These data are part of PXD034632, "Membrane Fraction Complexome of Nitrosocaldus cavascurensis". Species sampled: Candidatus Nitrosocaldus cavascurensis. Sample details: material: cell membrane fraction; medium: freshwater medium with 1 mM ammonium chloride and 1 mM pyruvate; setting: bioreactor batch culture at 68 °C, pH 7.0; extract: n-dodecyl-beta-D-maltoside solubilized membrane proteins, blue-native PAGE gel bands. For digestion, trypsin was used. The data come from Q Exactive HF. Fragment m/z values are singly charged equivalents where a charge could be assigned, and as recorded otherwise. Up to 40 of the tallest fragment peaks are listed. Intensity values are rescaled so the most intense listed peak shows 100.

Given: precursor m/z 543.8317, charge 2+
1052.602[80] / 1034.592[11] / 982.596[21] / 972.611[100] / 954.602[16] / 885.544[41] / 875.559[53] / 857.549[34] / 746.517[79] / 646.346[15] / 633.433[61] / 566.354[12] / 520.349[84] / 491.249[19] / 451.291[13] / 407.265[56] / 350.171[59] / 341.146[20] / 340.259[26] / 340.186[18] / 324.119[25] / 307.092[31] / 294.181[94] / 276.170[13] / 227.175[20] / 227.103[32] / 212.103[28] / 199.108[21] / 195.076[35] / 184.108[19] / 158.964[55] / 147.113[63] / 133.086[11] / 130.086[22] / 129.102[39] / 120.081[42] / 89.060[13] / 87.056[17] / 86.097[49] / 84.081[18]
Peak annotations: 84.081 = K-NH3 immonium | 86.097 = L/I immonium | 87.056 = a1 | 120.081 = F immonium | 129.102 = y1-H2O | 130.086 = y1-NH3 | 147.113 = y1 | 184.108 = a2 | 195.076 = b2-NH3 | 199.108 = internal-PE-CO | 212.103 = b2 | 227.103 = internal-PE | 227.175 = internal-LL | 276.170 = y2-H2O | 294.181 = y2 | 324.119 = b3-NH3 | 340.186 = internal-PEL | 340.259 = internal-LLL | 341.146 = b3 | 407.265 = y3 | 520.349 = y4 | 566.354 = internal-PELLL | 633.433 = y5 | 746.517 = y6 | 857.549 = y7-H2O | 875.559 = y7 | 954.602 = y8-H2O | 972.611 = y8
Best hit: NPELLLLFK
Confidence: confident
Other contenders: none close
PTMs: none; Chemical formula: C53H87N11O13; Monoisotopic mass: 1085.6485 Da; Mass error: +0.3 ppm; Share of listed intensity explained: 75%; Bond coverage: 8 of 8; Measured neutral mass: 1085.649 Da; Order not shown by the fragments: none